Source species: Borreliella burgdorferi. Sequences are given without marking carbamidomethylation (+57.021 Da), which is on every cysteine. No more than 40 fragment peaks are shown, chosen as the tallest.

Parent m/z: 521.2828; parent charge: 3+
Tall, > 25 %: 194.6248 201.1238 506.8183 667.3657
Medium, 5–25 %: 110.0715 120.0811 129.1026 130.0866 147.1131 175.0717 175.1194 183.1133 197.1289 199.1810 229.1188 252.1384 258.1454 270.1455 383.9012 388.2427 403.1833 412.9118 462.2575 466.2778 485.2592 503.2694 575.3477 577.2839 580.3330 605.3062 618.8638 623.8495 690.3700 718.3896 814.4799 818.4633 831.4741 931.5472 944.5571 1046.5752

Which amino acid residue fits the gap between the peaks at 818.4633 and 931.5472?
The interval measures 113.0839 and matches leucine or isoleucine (L/I), residue mass 113.0841.

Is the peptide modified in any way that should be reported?
Yep: deamidation on N6.

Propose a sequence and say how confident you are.
DISSLN[+0.9840]LKIDSVEK
Match probability: 0.99

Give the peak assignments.
- y1-H2O, 129.1026
- y1-NH3, 130.0866
- y1, 147.1131
- internal SS, 175.0717
- a2, 201.1238
- b2, 229.1188
- y2-H2O, 258.1454
- b4, 403.1833
- y4, 462.2575
- y8++, 466.2778
- y5, 577.2839
- y10++, 580.3330
- y11++, 623.8495
- y12++, 667.3657
- y6, 690.3700
- y7, 818.4633
- y8, 931.5472
- y9, 1046.5752